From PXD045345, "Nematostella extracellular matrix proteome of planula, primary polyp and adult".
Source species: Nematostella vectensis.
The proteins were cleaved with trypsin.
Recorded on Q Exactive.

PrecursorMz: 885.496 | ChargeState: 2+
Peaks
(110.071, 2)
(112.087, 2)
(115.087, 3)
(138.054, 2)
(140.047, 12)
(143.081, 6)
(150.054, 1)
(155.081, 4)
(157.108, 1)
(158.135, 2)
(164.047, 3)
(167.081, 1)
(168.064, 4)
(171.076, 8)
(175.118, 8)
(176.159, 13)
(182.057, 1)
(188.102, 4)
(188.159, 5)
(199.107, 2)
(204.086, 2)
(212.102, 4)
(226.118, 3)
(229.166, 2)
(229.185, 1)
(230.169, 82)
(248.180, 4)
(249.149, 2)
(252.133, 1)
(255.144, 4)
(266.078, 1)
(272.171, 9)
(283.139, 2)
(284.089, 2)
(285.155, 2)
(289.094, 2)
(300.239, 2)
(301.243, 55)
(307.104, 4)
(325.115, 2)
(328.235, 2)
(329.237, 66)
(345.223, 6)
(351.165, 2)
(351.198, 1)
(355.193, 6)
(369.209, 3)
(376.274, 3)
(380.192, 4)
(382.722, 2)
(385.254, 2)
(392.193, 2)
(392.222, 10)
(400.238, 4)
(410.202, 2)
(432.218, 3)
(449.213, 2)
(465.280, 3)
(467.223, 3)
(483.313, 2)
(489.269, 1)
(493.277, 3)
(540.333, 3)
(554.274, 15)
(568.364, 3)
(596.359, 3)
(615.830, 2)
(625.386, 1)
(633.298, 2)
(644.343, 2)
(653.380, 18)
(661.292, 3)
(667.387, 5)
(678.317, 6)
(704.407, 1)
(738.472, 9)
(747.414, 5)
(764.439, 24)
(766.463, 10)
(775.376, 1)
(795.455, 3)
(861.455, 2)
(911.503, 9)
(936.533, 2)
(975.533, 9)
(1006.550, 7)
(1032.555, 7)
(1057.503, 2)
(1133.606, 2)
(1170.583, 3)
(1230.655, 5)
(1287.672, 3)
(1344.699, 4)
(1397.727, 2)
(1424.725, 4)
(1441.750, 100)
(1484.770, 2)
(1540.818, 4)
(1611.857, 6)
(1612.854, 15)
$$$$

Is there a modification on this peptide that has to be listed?
Yes, a TMT 6/10/11-plex tag on the N-terminus.

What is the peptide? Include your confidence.
(+229.16)-VPGGPTGPNPPGQIPR
Assignment confidence: almost certain

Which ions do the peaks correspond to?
{"112.087": "imm(R-17)", "155.081": "internal PG", "157.108": "y1-18", "175.118": "y1", "199.107": "internal PT", "212.102": "internal PN", "230.169": "tag ion", "252.133": "internal PPG", "255.144": "y2-17", "272.171": "y2", "283.139": "internal PGQ", "301.243": "a1", "329.237": "b1", "380.192": "internal PPGQ", "385.254": "y3", "410.202": "internal PGGPT", "467.223": "internal PTGPN", "483.313": "b3", "493.277": "internal PPGQI", "540.333": "b4", "615.830": "y12(2+)", "644.343": "y13(2+)", "667.387": "y6", "747.414": "y7-17", "764.439": "y7", "795.455": "b7", "861.455": "y8-17", "975.533": "y9", "1006.550": "b9", "1032.555": "y10", "1133.606": "y11", "1230.655": "y12", "1287.672": "y13", "1344.699": "y14", "1424.725": "y15-17", "1441.750": "y15"}